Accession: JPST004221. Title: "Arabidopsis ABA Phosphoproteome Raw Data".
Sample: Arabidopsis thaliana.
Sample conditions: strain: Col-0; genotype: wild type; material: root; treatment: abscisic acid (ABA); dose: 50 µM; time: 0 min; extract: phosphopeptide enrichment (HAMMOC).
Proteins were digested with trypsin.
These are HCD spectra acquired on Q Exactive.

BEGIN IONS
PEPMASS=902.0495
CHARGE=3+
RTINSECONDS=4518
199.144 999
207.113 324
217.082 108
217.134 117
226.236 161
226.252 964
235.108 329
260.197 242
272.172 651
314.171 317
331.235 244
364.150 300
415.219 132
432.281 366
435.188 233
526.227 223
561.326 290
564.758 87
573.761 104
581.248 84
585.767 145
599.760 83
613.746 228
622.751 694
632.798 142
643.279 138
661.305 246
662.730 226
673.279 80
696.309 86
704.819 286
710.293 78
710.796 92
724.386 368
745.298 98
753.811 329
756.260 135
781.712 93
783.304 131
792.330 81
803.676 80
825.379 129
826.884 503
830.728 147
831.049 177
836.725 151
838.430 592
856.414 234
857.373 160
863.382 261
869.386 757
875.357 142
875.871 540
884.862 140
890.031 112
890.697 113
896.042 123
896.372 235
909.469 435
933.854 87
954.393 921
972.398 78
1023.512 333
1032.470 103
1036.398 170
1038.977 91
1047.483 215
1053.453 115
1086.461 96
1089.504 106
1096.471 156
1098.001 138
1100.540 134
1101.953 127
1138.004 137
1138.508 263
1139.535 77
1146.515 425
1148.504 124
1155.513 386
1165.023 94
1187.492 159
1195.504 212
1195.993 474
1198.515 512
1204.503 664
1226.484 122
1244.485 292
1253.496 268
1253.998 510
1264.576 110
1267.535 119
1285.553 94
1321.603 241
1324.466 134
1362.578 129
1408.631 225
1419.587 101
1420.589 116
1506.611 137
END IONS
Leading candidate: VVDTSS[Phospho]REPFSGGS[Phospho]DNANYETALK (confidence 70%); VVDTS[Phospho]SREPFSGGS[Phospho]DNANYETALK (confidence 25%)
Protein: Casein kinase 1-like protein 5 (CKL5, Q9ZUP4); Position in protein: 377-400; Taxon: Arabidopsis thaliana; Precursor neutral mass: 2703.127 Da
Matched peaks (first sequence):
m/z 199.144: b(2)
m/z 954.393: b(8)
m/z 869.386: parent-98^3+
m/z 1204.503: y(22)-98^2+
m/z 838.430: y(7)
m/z 875.871: y(16)^2+
m/z 1198.515: b(10)
m/z 1253.998: y(22)^2+ iso1
m/z 826.884: y(16)-98^2+
m/z 1195.993: y(21)^2+
m/z 909.469: y(8)
m/z 724.386: y(6)
m/z 432.281: y(4)
m/z 1023.512: y(9)
m/z 235.108: int. FS
m/z 753.811: y(14)^2+
m/z 207.113: int. FS-28
m/z 314.171: b(3)
m/z 1244.485: y(22)-18^2+
m/z 561.326: y(5)
m/z 704.819: y(14)-98^2+
m/z 1253.496: y(22)^2+
m/z 661.305: y(13)-98^2+
m/z 331.235: y(3)
m/z 260.197: y(2)
m/z 1321.603: y(13)-98
m/z 896.372: parent-17^3+
m/z 856.414: b(8)-98
m/z 1408.631: y(14)-98
m/z 526.227: b(9)^2+
m/z 1096.471: y(20)-98^2+
m/z 632.798: y(12)-98^2+
m/z 884.862: b(17)-98^2+
m/z 643.279: b(11)^2+
m/z 1506.611: y(14)
m/z 1100.540: b(10)-98
m/z 415.219: b(4)
m/z 896.042: parent-18^3+
m/z 1267.535: b(11)-18
m/z 1420.589: y(13) iso1
m/z 1264.576: y(12)-98
m/z 217.082: int. DT
m/z 1419.587: y(13)
m/z 745.298: y(14)-17^2+
m/z 1285.553: b(11)
m/z 710.796: y(13)^2+ iso1
m/z 933.854: b(17)^2+
m/z 599.760: b(10)^2+
m/z 792.330: b(15)-98^2+
m/z 710.293: y(13)^2+